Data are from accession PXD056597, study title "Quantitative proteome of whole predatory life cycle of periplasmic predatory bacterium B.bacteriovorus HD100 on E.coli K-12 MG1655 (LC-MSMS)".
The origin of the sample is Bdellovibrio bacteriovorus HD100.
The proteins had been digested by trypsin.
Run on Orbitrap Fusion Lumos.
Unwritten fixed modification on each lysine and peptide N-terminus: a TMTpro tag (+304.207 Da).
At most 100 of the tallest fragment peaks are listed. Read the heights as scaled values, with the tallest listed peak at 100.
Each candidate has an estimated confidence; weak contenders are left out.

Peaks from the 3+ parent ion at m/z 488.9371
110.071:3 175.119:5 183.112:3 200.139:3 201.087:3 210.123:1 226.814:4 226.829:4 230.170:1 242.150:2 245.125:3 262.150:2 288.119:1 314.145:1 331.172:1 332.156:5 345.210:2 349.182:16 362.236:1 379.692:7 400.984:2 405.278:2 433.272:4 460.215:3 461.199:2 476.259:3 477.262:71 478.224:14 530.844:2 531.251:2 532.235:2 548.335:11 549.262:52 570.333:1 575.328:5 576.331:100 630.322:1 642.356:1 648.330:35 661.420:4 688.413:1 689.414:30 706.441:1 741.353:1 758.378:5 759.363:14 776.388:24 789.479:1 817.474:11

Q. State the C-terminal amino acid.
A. Residue: arginine (R).

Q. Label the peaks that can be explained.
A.
ion	m/z
y1+ +R	175.119
y2+ +S	262.150
y3+ +S	349.182
y4+ +E	478.224
y5+ +A	549.262
y6+ +V	648.330
y7+ +Q	776.388
b1+ +G	362.236
b2+ +D	477.262
b3+ +V	576.331
b4+ +I	689.414
b5+ +Q	817.474
y2-NH3+	245.125
y3-H2O+	331.172
y3-NH3+	332.156
y4-H2O+	460.215
y4-NH3+	461.199
y5-H2O+	531.251
y5-NH3+	532.235
y6-H2O+	630.322
y7-H2O+	758.378
y7-NH3+	759.363
y7-H2O++	379.692
a3+	548.335
a4+	661.420
a5+	789.479
int AE	201.087
int IQ	242.150
int AES	288.119

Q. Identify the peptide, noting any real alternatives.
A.
#1 GDVIQVAESSR 99%

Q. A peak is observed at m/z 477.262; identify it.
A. What appears at m/z 477.262 is b2+, namely the first 2 residues (GD), charge 1+.